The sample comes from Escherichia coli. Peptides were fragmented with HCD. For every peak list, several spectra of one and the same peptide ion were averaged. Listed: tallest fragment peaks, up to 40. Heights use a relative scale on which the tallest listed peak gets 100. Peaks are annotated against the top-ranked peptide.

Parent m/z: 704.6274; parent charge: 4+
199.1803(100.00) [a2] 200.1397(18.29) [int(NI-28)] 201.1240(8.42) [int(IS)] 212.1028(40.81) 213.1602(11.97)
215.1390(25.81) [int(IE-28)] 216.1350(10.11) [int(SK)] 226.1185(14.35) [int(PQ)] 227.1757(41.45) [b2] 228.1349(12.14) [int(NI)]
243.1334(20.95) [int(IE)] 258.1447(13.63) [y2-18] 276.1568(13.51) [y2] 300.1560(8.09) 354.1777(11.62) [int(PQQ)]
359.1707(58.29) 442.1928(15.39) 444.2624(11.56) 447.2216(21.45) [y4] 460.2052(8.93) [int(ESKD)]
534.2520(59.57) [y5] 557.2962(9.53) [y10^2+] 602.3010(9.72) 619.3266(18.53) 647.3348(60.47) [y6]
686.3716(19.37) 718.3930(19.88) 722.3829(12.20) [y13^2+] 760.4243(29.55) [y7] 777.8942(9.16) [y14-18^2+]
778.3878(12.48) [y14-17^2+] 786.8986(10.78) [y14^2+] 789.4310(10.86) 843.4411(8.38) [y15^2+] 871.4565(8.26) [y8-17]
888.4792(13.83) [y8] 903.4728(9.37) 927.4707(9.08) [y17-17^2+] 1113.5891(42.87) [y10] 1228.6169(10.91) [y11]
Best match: LLPN[+0.9840]FIFVANIESKDPQQIISGNEK
Match confidence: uncertain
Lower-ranked matches: LLPNFIFVAN[+0.9840]IESKDPQQIISGNEK, uncertain
Species: Escherichia coli